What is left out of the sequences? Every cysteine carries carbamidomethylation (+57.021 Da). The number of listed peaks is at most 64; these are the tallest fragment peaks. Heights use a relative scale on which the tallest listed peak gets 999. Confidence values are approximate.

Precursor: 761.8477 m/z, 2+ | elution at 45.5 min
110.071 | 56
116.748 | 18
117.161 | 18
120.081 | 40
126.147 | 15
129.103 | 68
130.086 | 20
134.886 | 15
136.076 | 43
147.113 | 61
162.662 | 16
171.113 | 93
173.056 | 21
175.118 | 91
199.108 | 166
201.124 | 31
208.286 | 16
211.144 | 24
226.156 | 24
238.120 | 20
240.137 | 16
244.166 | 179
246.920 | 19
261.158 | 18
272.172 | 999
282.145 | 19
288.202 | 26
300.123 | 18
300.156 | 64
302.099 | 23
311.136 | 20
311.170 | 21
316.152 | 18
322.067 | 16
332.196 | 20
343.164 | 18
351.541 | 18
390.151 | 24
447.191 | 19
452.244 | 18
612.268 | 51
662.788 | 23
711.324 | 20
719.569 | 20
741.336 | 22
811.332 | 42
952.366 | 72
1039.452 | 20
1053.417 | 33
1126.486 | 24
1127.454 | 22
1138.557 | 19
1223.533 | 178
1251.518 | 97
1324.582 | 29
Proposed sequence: TPTPSDLYCTDPR (99%)
Mods: only the fixed ones | Formula: C64H99N17O24S | Calculated monoisotopic mass: 1521.6770 Da | Mass error: +2.6 ppm | Protein match: Apical junction component 1 homolog (Ajm1, A2AJA9) | Protein positions: 238-250 | Protein's organism: Mus musculus | Neutral mass: 1521.681 Da
Fragment ions:
m/z 136.08: immonium Y
m/z 171.11: a2
m/z 175.12: y1
m/z 199.11: b2
m/z 272.17: y2
m/z 282.15: b3-H2O
m/z 300.16: b3
m/z 316.15: internal SDL
m/z 612.27: y10^2
m/z 662.79: y11^2
m/z 711.32: y12^2
m/z 811.33: y6
m/z 1039.45: y8
m/z 1126.49: y9
m/z 1223.53: y10
m/z 1251.52: b11
m/z 1324.58: y11

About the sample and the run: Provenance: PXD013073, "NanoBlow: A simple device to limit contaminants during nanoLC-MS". The sample was obtained from Mus musculus. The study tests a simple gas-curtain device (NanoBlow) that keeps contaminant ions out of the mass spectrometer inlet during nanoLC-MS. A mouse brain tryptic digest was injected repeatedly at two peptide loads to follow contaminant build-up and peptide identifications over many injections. Sample conditions: material: brain tryptic digest; dose: 100 ng peptide injected. Cleavage enzyme: trypsin. Acquisition: HCD on Q Exactive.